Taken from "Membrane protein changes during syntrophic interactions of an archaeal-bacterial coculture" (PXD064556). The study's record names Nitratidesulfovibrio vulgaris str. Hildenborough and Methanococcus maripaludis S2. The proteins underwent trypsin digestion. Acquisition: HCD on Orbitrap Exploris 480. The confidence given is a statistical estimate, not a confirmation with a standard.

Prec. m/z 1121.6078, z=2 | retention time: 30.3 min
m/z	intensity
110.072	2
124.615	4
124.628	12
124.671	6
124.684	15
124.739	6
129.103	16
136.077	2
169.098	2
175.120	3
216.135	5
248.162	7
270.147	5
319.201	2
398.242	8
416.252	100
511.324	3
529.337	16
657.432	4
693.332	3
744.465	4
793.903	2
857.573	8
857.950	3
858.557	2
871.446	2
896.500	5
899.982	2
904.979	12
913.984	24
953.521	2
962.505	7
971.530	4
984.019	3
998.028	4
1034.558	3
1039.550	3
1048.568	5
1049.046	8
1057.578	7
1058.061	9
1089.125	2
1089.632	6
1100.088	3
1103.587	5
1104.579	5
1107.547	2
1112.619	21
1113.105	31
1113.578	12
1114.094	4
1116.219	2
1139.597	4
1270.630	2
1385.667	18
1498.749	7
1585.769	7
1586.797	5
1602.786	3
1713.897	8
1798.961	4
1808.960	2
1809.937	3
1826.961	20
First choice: GMLPLREVGGEMDLSKLPATK - 99%
Modified residues: none | Molecular formula: C97H168N26O30S2 | Error: +6.7 ppm | Precursor neutral mass: 2241.201 Da | Order not fixed by the main ion series: G1-V8, G10-E11
Matched peaks:
110.072	2	none
124.615	4	none
124.628	12	none
124.671	6	none
124.684	15	none
124.739	6	none
129.103	16	y1-18
136.077	2	none
169.098	2	internal PA
175.120	3	none
216.135	5	internal SK
248.162	7	y2
270.147	5	internal PAT
319.201	2	y3
398.242	8	y4-18
416.252	100	y4
511.324	3	y5-18
529.337	16	y5
657.432	4	y6
693.332	3	b13^2
744.465	4	y7
793.903	2	none
857.573	8	none
857.950	3	none
858.557	2	none
871.446	2	none
896.500	5	b8
899.982	2	none
904.979	12	b17-18^2
913.984	24	b17^2
953.521	2	b9
962.505	7	b18^2
971.530	4	none
984.019	3	none
998.028	4	b19^2
1034.558	3	none
1039.550	3	b20-18^2
1048.568	5	b20^2
1049.046	8	none
1057.578	7	none
1058.061	9	none
1089.125	2	none
1089.632	6	none
1100.088	3	none
1103.587	5	none
1104.579	5	none
1107.547	2	none
1112.619	21	none
1113.105	31	prec-17^2
1113.578	12	none
1114.094	4	none
1116.219	2	none
1139.597	4	b11
1270.630	2	b12
1385.667	18	b13
1498.749	7	b14
1585.769	7	b15
1586.797	5	none
1602.786	3	none
1713.897	8	b16
1798.961	4	a17
1808.960	2	b17-18
1809.937	3	b17-17
1826.961	20	b17